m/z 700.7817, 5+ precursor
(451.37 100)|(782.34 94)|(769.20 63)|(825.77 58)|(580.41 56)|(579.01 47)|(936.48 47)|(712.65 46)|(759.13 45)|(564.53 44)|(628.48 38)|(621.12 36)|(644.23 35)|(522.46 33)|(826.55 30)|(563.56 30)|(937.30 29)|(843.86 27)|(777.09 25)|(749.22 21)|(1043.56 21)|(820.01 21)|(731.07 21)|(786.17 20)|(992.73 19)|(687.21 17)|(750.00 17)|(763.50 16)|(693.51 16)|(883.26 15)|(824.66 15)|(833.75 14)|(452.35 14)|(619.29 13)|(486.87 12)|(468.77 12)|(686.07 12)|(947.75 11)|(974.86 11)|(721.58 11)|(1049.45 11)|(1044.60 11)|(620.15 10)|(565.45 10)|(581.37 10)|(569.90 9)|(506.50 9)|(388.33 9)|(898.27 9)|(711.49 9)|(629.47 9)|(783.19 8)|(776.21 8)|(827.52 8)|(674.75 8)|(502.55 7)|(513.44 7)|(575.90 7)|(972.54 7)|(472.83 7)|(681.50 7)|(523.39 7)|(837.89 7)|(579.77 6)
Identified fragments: 451.37 (y1+ +K(+304.21)), 580.41 (y2+ +E), 693.51 (y3+ +L), 563.56 (y4++ +K(+304.21)), 621.12 (y5++ +D), 759.13 (y7++ +LY), 782.34 (y14+++), 820.01 (y15+++ +I), 843.86 (y16+++ +A), 681.50 (b6+), 972.54 (b8+ +YQ), 486.87 (b8++), 1043.56 (b9+ +A), 522.46 (b9++), 579.01 (b10++ +I), 628.48 (b11++ +V), 686.07 (b12++ +D), 721.58 (b13++ +A), 786.17 (b14++ +E), 992.73 (b17++ +WNI), 777.09 (b14-H2O++), 452.35 (y1+ 13C), 581.37 (y2+ 13C), 1044.60 (b9+ 13C)
Putative peptide: VHTVEDYQAIVDAEWNILYDK(+304.21)LEK(+304.21), 99%
Modifications: a TMTpro tag on K21 and a TMTpro tag on K24
Chemical formula: C148[13C]14H249N33[15N]4O48
Theoretical neutral mass: 3498.8532 Da
Matched intensity: 50%
Bonds covered: 14 of 23
Source protein: T-complex protein 1 subunit eta (CCT7, Q99832)
Organism: Homo sapiens
Order taken from the database: V1-D6, Y7-Q8, W15-I17, L18-Y19

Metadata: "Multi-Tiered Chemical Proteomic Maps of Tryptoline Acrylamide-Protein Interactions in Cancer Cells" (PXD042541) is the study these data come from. Organism of origin: Homo sapiens. Digestion enzyme: trypsin. The peptide ions were fragmented by CID. Fragment tolerance: 0.5 m/z.